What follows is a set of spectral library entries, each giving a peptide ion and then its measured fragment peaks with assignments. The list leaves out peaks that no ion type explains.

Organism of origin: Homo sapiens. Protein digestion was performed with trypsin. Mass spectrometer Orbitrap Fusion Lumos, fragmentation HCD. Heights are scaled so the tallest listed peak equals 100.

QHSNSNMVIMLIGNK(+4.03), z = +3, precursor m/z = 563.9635
217.137 15 int(IM-CO)
245.131 9 int(IM)
322.202 22 y3+
334.641 9 b6++
358.216 10 int(IML)
391.648 19 b7-NH3++
400.160 16 b7++
435.283 33 y4+
441.183 7 b8-NH3++
449.695 10 b8++
548.368 43 y5+
554.230 7 b5+
650.263 18 b6-H2O+
651.248 14 b6-NH3+
668.274 34 b6+
679.410 53 y6+
781.305 13 b7-H2O+
782.289 33 b7-NH3+
792.495 100 y7+
799.315 53 b7+
880.371 7 b8-H2O+
881.356 15 b8-NH3+
891.563 23 y8+
898.383 31 b8+
1011.464 6 b9+
Chance of being right: 99%

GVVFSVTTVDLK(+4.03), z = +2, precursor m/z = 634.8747
157.097 48 b2+
219.149 21 int(VF-CO)
235.107 14 int(FS)
247.144 14 int(VF)
256.165 67 b3+
264.222 9 y2+
334.176 8 int(VFS)
375.239 9 a4+
379.246 22 y3+
403.234 7 b4+
462.268 9 a5+
478.317 10 y4+
490.265 13 b5+
498.287 8 y9-H2O++
547.822 11 y10-H2O++
579.364 13 y5+
680.412 49 y6+
779.480 21 y7+
866.508 87 y8+
995.568 10 y9-H2O+
1013.580 100 y9+
1112.654 13 y10+
Chance of being right: 99%